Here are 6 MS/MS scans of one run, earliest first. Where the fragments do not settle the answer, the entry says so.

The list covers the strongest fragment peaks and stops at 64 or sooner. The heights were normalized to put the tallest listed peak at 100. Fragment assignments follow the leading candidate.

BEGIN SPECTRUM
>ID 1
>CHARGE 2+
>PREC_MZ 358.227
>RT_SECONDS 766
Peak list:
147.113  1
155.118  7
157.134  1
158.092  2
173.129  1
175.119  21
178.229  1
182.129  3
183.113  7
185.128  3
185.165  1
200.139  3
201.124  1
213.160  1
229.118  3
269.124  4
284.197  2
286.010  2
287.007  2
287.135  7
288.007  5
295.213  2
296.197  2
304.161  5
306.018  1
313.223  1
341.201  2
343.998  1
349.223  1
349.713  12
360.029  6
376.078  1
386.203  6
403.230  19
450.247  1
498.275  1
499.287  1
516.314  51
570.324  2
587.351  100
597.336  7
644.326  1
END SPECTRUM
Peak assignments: none made
Peptide: unknown
Observed mass: 714.439 Da

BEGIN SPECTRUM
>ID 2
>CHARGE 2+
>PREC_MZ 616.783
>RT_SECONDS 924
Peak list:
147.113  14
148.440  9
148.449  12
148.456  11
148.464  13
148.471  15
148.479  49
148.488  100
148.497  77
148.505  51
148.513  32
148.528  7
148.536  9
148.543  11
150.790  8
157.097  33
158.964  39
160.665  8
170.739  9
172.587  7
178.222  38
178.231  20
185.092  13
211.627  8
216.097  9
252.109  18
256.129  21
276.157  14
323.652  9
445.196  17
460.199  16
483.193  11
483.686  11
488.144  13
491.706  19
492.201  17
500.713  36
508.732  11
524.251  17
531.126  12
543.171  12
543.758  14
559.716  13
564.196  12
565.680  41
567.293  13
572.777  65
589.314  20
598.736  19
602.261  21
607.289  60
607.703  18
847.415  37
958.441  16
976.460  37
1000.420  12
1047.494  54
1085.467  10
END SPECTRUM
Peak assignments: none made
Peptide: no reliable match
Observed mass: 1231.551 Da

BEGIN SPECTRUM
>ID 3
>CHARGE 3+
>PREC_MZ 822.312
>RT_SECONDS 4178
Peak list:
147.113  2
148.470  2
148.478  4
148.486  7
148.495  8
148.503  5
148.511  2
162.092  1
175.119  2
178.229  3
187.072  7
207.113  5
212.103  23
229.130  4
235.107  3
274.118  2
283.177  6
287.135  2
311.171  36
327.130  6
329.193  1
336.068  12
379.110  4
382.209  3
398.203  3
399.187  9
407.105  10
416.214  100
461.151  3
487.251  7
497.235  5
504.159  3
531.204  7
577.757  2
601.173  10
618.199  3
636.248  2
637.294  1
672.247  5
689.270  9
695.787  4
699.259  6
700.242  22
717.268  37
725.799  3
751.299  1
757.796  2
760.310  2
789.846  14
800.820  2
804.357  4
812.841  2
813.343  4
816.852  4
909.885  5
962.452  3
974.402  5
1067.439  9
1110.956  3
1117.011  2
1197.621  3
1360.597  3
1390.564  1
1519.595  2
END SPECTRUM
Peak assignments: none made
Peptide: unassigned
Observed mass: 2463.914 Da

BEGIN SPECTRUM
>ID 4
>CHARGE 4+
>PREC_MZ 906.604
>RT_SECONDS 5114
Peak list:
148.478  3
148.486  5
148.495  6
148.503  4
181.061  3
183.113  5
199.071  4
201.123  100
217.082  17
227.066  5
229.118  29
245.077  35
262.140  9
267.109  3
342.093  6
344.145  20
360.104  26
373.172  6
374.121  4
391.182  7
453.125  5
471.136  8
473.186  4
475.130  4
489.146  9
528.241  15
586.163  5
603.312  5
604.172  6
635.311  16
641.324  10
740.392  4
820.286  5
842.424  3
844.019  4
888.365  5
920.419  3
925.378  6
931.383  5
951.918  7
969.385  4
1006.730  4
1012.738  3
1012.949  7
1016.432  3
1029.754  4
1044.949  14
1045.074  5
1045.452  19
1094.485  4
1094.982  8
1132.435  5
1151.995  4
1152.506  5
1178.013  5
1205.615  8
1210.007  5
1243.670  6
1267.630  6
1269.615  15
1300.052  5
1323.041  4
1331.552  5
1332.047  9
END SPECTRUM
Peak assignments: none made
Peptide: unidentified
Observed mass: 3622.387 Da
Several fragments fit a peptide of similar m/z: DLDEDEDEDEDDVGEHEDDHPGM(+15.99)EVVLHEDK, charge 4, m/z 906.36; its peaks: 229.118 b2 | 262.140 y2 | 344.145 b3 | 391.182 y3 | 473.186 b4 | 528.241 y4 | 641.324 y5 | 740.392 y6 | 1269.615 y11

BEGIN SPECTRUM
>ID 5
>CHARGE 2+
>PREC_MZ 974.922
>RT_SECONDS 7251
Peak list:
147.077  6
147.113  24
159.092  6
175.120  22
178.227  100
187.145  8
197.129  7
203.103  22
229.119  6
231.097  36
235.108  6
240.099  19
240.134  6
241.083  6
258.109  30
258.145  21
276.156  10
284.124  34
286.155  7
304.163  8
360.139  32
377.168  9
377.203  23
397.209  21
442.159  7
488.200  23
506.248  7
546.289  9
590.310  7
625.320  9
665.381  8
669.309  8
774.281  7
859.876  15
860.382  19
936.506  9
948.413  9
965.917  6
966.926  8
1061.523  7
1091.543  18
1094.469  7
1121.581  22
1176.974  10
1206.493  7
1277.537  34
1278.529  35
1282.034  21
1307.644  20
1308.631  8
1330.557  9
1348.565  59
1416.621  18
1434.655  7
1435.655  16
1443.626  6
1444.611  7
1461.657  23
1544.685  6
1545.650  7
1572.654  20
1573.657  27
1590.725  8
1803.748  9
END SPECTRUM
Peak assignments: none made
Peptide: unassigned
Observed mass: 1947.829 Da

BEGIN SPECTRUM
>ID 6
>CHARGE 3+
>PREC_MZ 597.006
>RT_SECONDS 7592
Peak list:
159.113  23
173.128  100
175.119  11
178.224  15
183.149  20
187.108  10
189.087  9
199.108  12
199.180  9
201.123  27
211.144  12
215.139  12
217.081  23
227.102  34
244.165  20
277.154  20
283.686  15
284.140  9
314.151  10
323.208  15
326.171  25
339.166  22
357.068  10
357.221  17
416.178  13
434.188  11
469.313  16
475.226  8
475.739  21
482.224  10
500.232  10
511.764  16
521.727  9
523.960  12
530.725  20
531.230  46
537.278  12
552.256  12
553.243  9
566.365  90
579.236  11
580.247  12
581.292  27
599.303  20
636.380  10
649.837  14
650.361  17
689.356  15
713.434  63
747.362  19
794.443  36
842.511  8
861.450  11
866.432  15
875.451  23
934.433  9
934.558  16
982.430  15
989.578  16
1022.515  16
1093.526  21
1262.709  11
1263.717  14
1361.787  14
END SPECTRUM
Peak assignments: none made
Peptide: no reliable match
Observed mass: 1787.996 Da

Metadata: Source species: Mus musculus. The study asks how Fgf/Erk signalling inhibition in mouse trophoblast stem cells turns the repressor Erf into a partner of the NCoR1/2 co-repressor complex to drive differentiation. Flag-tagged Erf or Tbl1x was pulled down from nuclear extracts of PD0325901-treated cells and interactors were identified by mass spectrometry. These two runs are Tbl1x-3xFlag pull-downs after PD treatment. Sample conditions: strain: TSGFP trophoblast stem cell line; material: trophoblast stem cells; genotype: Tbl1x-3xFlag overexpression; treatment: PD0325901; dose: 3 µM; extract: anti-FLAG co-immunoprecipitation of nuclear extract, on-bead digest; method: Orbitrap Fusion Lumos. The peptides result from digestion with trypsin. Fragmentation | HCD.